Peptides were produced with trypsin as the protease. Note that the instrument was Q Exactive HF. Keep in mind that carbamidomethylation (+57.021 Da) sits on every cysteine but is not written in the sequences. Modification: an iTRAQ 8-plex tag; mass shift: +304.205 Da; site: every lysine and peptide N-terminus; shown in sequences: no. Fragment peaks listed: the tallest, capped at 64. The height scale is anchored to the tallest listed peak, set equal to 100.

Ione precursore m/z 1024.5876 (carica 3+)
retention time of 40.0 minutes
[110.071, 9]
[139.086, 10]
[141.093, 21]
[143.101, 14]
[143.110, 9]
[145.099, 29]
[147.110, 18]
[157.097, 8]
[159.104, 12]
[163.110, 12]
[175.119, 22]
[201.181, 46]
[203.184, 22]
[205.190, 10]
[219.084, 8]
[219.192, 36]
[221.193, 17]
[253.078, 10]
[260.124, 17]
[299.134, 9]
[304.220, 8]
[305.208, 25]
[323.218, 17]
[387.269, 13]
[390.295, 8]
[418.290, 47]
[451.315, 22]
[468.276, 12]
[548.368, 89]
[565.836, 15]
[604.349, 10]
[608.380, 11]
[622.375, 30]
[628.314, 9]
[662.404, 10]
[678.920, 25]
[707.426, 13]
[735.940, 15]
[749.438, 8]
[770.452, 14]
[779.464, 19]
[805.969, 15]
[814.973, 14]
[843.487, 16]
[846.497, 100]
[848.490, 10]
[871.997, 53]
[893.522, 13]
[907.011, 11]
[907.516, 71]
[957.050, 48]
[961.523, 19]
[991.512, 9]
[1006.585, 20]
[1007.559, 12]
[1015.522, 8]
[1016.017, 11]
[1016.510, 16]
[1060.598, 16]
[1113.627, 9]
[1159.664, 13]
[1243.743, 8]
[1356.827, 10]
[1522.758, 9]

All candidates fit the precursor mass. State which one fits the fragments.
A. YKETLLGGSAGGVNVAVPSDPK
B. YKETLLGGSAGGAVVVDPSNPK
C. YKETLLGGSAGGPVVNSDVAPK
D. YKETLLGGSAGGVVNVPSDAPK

Choose B, YKETLLGGSAGGAVVVDPSNPK. The b and y ion matches total 14 for A, 24 for B, 14 for C and 14 for D.

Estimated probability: 0.99
Peak identities:
y1	451.32
y2	548.37
y3	662.40
y4	749.44
y5	846.50
y6	961.52
y7	1060.60
y8	1159.66
b1	468.28
b4++	565.84
b5	1243.74
b5++	622.38
b6	1356.83
b6++	678.92
b7++	707.43
b8++	735.94
b9++	779.46
b10++	814.97
b11++	843.49
b12++	872.00
b13++	907.52
b14++	957.05
b15++	1006.59
b17++	1113.63
b9-H2O++	770.45
b10-H2O++	805.97
int(PSN)	299.13